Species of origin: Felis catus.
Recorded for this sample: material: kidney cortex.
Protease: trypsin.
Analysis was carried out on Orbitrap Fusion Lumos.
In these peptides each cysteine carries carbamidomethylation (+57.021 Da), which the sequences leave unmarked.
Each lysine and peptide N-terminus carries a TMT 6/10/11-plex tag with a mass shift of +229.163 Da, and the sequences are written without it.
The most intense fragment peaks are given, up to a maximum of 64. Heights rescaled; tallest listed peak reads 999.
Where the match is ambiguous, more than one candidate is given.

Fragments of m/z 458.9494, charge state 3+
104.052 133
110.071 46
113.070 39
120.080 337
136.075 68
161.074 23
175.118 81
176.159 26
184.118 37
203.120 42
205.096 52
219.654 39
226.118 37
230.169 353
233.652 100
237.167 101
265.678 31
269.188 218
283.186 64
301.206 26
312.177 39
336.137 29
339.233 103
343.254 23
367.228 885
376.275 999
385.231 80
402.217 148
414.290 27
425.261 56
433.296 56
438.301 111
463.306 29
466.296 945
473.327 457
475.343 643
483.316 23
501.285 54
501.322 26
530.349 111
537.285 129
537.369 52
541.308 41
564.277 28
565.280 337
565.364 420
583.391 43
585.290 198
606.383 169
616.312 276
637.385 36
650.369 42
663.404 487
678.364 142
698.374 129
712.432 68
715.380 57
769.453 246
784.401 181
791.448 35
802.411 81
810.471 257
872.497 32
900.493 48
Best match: HVVFGMVK [0.99]
Modifications: only the fixed ones
Elemental formula: C59[13C]8H109N13[15N]2O13S
Theoretical neutral mass: 1373.8259 Da
Precursor mass error: +0.3 ppm
Backbone bonds with an ion: 7 of 7
Precursor neutral mass: 1373.826 Da
Order taken from the database: none
Identified fragments:
m/z 104.052: M immonium
m/z 110.071: H immonium
m/z 120.080: F immonium
m/z 184.118: b1++
m/z 205.096: FG internal
m/z 230.169: intact tag
m/z 233.652: b2++
m/z 283.186: b3++
m/z 336.137: FGM internal
m/z 339.233: a1
m/z 367.228: b1
m/z 376.275: y1
m/z 385.231: b5++
m/z 438.301: a2
m/z 466.296: b2
m/z 475.343: y2
m/z 537.369: a3
m/z 565.364: b3
m/z 606.383: y3
m/z 663.404: y4
m/z 712.432: b4
m/z 769.453: b5
m/z 810.471: y5
m/z 872.497: a6
m/z 900.493: b6
Probably mixed in: DGYILCLHR/3 at m/z 459.25, with y1 175.118, y2 312.177, b2 402.217, y3 425.261, b3 565.280, y4 585.290, b4 678.364, y5 698.374, b5 791.448